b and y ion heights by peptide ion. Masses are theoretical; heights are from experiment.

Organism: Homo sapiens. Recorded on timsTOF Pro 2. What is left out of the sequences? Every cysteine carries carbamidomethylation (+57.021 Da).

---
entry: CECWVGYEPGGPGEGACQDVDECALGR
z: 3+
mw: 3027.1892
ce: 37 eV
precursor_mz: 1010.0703
mzs: [345.224, 416.262, 450.111, 576.292, 636.190, 661.777, 705.335, 725.806, 735.259, 790.327, 792.280, 820.362, 867.365, 895.875, 919.430, 924.386, 955.344, 972.912, 1034.457, 1037.434, 1084.386, 1118.965, 1147.476, 1162.516, 1181.439, 1197.010, 1295.482, 1322.546, 1393.583, 1450.605]
intensities: [28, 11, 30, 28, 12, 44, 22, 12, 32, 21, 5, 19, 30, 25, 5, 24, 27, 100, 24, 26, 27, 13, 11, 34, 24, 8, 23, 35, 6, 6]
ann: ["y(3)", "y(4)", "b(3)", "y(5)", "b(4)", "y(11)++", "y(6)", "y(13)++", "b(5)", "y(14)++", "b(6)", "y(7)", "y(16)++", "y(17)++", "y(8)", "y(18)++", "b(7)", "y(19)++", "y(9)", "y(20)++", "b(8)", "y(21)++", "y(22)++", "y(10)", "b(9)", "y(23)++", "b(11)", "y(11)", "y(12)", "y(13)"]

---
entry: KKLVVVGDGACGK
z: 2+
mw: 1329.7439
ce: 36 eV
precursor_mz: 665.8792
mzs: [257.197, 364.165, 370.281, 469.350, 492.223, 568.418, 607.250, 664.272, 667.487, 763.340, 862.409, 961.477, 1074.561, 1127.624, 1184.646, 1202.656]
intensities: [80, 35, 77, 62, 61, 98, 91, 100, 36, 86, 74, 35, 18, 23, 17, 82]
ann: ["b(2)", "y(3)", "b(3)", "b(4)", "y(5)", "b(5)", "y(6)", "y(7)", "b(6)", "y(8)", "y(9)", "y(10)", "y(11)", "b(11)", "b(12)", "y(12)"]

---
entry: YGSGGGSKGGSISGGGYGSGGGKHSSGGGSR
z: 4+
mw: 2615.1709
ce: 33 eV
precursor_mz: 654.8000
mzs: [308.124, 404.683, 465.231, 520.247, 565.768, 594.279, 605.278, 607.279, 732.832, 744.338, 751.337, 761.343, 804.859, 872.433, 961.939]
intensities: [12, 38, 52, 43, 33, 76, 100, 13, 49, 41, 12, 14, 12, 23, 52]
ann: ["b(3)", "b(10)++", "y(10)++", "y(6)", "y(13)++", "y(14)++", "b(15)++", "y(7)", "y(17)++", "y(8)", "b(9)", "y(18)++", "y(19)++", "y(9)", "y(23)++"]

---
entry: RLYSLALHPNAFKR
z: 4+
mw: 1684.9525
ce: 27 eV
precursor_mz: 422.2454
mzs: [270.192, 366.711, 433.256, 435.241, 450.282, 520.288, 521.319, 583.327, 627.359, 635.362, 704.409, 732.415, 817.493, 869.474, 982.558]
intensities: [84, 100, 96, 45, 22, 88, 31, 58, 15, 100, 69, 90, 27, 15, 12]
ann: ["b(2)", "y(6)++", "b(3)", "y(7)++", "y(3)", "b(4)", "y(4)", "b(10)++", "y(11)++", "y(5)", "b(6)", "y(6)", "b(7)", "y(7)", "y(8)"]

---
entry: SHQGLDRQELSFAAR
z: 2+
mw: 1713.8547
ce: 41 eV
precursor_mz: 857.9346
mzs: [353.157, 464.262, 523.262, 551.294, 638.289, 664.378, 921.479, 1051.492, 1077.580, 1469.713, 1540.750]
intensities: [100, 16, 16, 48, 19, 69, 17, 19, 73, 53, 31]
ann: ["b(3)", "y(4)", "b(5)", "y(5)", "b(6)", "y(6)", "y(8)", "b(9)", "y(9)", "b(13)", "b(14)"]

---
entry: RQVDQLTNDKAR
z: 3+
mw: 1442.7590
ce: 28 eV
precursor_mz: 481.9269
mzs: [192.621, 245.143, 246.156, 250.135, 285.167, 302.164, 314.164, 352.688, 370.706, 374.251, 384.235, 409.230, 421.230, 473.259, 489.278, 499.262, 530.773, 535.765, 580.307, 603.321, 627.321, 635.331, 644.336, 704.369, 740.405, 817.453, 841.453, 945.511, 955.496, 1060.538, 1070.522]
intensities: [2, 3, 5, 10, 6, 4, 3, 8, 1, 32, 17, 2, 5, 2, 27, 100, 1, 1, 1, 41, 73, 2, 1, 38, 14, 7, 1, 1, 2, 1, 3]
ann: ["b(3)++", "y(4)++", "y(2)", "b(4)++", "b(2)", "y(5)++", "b(5)++", "y(6)++", "b(6)++", "y(3)", "b(3)", "y(7)++", "b(7)++", "y(8)++", "y(4)", "b(4)", "y(9)++", "b(9)++", "y(10)++", "y(5)", "b(5)", "b(11)++", "y(11)++", "y(6)", "b(6)", "y(7)", "b(7)", "y(8)", "b(8)", "y(9)", "b(9)"]

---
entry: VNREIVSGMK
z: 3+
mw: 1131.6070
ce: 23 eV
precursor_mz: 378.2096
mzs: [335.175, 422.207, 499.262, 517.277, 521.275, 612.346, 763.402]
intensities: [100, 45, 47, 57, 42, 27, 13]
ann: ["y(3)", "y(4)", "b(4)", "y(9)++", "y(5)", "b(5)", "y(7)"]